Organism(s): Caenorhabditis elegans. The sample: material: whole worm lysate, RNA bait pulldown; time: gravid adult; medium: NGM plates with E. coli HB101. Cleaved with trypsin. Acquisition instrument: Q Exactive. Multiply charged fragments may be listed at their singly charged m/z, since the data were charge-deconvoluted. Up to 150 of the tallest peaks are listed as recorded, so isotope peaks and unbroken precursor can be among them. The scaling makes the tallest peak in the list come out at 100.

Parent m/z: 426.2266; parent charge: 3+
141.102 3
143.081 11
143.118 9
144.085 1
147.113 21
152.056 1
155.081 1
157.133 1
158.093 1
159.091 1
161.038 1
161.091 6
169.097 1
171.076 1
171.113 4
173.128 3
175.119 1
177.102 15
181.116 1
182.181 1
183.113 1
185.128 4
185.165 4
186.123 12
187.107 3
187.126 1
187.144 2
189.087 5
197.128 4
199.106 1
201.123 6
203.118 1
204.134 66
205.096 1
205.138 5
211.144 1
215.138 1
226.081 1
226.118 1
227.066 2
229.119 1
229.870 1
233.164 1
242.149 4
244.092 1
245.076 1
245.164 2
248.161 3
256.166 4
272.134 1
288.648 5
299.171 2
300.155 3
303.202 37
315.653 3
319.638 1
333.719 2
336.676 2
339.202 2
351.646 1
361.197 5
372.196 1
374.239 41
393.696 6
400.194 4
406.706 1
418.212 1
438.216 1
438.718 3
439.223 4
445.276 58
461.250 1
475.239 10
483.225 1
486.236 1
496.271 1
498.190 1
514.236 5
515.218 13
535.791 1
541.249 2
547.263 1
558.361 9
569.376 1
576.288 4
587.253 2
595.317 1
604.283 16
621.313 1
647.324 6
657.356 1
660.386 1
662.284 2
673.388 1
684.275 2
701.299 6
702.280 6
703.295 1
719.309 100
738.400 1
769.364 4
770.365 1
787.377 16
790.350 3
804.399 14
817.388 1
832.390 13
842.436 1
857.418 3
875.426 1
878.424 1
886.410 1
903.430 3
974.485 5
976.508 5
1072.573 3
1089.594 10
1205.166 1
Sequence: GFRNEDLAAVGK - confident, 99%
PTMs: none | Formula: C55H89N17O18 | Calculated mass: 1275.6571 Da | Precursor error: +0.6 ppm | Explained intensity: 76% | Backbone bonds with an ion: 10 of 11 | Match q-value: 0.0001 | Protein's organism: Caenorhabditis elegans | Measured neutral mass: 1275.658 Da | Order not shown by the fragments: G1-F2
Marked peaks: 719.31 b(6)+, 204.13 y(2)+, 445.28 y(5)+, 374.24 y(4)+, 303.20 y(3)+, 147.11 y(1)+, 604.28 b(5)+, 177.10 a(2)+, 804.40 a(7)+, 832.39 b(7)+, 515.22 internal-RNED, 186.12 y(2)-H2O+, 143.08 internal-AA, 475.24 b(4)+, 558.36 y(6)+, 143.12 internal-AV-CO, 702.28 b(6)-NH3+, 701.30 b(6)-H2O+, 361.20 b(3)+, 205.14 y(2)+ 13C, 576.29 a(5)+, 256.17 internal-LAA, 171.11 internal-AV, 185.13 internal-LA, 242.15 internal-AAV, 400.19 internal-RNE, 187.11 y(2)-NH3+, 300.16 internal-DLA, 1072.57 y(10)+, 903.43 b(8)+, 299.17 internal-AAVG, 587.25 b(5)-NH3+, 227.07 internal-ED-H2O, 187.13 y(2)-H2O+ 13C, 157.13 internal-LA-CO, 351.65 b(6)-NH3++, 205.10 b(2)+, 244.09 internal-NE, 547.26 internal-FRNE, 229.12 b(4)-H2O++, 673.39 y(7)+, 886.41 b(8)-NH3+, 245.08 internal-ED, 144.09 internal-AA 13C, 226.08 internal-NE-H2O